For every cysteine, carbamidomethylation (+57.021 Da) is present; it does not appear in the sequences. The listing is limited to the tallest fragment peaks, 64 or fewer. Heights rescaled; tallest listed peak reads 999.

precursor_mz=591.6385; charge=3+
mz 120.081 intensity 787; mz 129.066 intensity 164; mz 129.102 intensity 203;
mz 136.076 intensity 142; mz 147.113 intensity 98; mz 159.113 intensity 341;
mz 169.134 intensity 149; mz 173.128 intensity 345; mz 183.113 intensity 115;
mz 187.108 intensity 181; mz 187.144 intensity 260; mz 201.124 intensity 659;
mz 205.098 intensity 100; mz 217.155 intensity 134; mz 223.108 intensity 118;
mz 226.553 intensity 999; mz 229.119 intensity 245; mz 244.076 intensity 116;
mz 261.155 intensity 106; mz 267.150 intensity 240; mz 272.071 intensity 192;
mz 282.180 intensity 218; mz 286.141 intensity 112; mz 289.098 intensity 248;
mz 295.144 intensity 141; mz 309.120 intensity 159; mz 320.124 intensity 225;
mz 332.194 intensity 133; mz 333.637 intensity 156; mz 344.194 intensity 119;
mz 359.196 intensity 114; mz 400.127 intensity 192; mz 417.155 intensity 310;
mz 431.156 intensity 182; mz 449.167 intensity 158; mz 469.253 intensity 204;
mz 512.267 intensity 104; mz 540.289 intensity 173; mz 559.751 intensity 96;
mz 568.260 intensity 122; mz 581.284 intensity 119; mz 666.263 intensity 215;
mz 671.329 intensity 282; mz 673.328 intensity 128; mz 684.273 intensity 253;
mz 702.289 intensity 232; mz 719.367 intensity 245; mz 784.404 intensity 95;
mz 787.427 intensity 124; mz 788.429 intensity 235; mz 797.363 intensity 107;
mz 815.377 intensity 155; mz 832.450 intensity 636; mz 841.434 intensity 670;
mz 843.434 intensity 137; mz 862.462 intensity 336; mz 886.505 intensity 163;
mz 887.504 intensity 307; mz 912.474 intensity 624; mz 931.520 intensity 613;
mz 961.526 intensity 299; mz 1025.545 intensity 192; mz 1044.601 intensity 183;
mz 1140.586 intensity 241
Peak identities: 147.113 = y1 | 261.155 = y2 | 332.194 = y3 | 469.253 = y4 | 540.289 = y5 | 671.329 = y6 | 784.404 = y7 | 841.434 = y8 | 912.474 = y9 | 1025.545 = y10 | 1140.586 = y11 | 201.124 = b2 | 129.102 = y1-H2O | 183.113 = b2-H2O | 282.180 = b3-H2O | 843.434 = b8-H2O | 173.128 = a2 | 286.141 = int. VEG | 320.124 = int. GFD | 449.167 = int. EGFD | 120.081 = Imm-F
Top candidate: ISVEGFDLAGIMAHANK
Certainty: 0.99
Also possible: none in contention
Mods: none | Calculated mass: 1771.8927 Da | Mass error: +0.5 ppm | Taxon: Fervidobacterium changbaicum | Neutral mass: 1771.894 Da

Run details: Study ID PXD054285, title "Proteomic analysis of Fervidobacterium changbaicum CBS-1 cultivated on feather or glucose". Sample species: Fervidobacterium changbaicum. Sample conditions: strain: CBS-1; genome: CP026721. Enzymatic digestion was performed using trypsin. Data acquired on Orbitrap Exploris 480.